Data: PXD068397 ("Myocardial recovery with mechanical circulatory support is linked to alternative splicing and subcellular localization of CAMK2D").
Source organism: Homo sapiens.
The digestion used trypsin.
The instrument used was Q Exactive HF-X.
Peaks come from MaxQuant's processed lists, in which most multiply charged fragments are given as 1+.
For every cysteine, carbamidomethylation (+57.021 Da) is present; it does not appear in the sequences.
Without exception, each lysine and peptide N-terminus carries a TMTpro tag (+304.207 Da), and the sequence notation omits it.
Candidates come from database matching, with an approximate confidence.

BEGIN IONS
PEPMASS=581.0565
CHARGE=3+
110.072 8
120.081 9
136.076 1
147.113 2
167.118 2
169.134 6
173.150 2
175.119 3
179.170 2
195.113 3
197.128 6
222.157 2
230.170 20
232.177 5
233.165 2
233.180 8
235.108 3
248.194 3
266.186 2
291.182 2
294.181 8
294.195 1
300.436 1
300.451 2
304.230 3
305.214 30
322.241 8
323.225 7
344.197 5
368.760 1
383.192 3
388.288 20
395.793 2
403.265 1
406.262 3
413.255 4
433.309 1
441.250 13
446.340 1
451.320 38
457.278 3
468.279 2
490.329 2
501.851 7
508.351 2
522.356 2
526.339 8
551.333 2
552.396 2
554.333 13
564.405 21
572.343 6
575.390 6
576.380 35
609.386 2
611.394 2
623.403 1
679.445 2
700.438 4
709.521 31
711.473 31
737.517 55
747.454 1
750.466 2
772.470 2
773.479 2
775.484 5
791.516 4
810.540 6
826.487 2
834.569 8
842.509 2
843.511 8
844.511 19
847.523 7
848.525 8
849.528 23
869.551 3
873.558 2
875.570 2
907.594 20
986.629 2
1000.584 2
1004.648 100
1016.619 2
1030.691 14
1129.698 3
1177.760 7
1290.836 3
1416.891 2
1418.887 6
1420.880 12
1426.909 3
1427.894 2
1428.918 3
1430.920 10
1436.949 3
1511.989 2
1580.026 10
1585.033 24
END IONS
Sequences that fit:
  KPPVFLK | 99%
Modifications: only the fixed ones
Molecular formula: C66[13C]21H144N12[15N]6O17
Calculated mass: 1740.1483 Da
Bonds covered: 6 of 6
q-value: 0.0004
Peak annotations: [(120.081, "imm. F"), (167.118, "int(PP-CO)"), (169.134, "int(PV-CO)"), (195.113, "int(PP)"), (197.128, "int(PV)"), (294.181, "int(PPV)"), (305.214, "intact tag"), (344.197, "int(PVF)"), (433.309, "y1-H2O+"), (441.250, "int(PPVF)"), (451.320, "y1+"), (457.278, "int(PVFL)"), (554.333, "int(PPVFL)"), (564.405, "y2+"), (709.521, "a1+"), (711.473, "y3+"), (737.517, "b1+"), (810.540, "y4+"), (834.569, "b2+"), (907.594, "y5+"), (1004.648, "y6+"), (1030.691, "b4+"), (1177.760, "b5+"), (1290.836, "b6+")]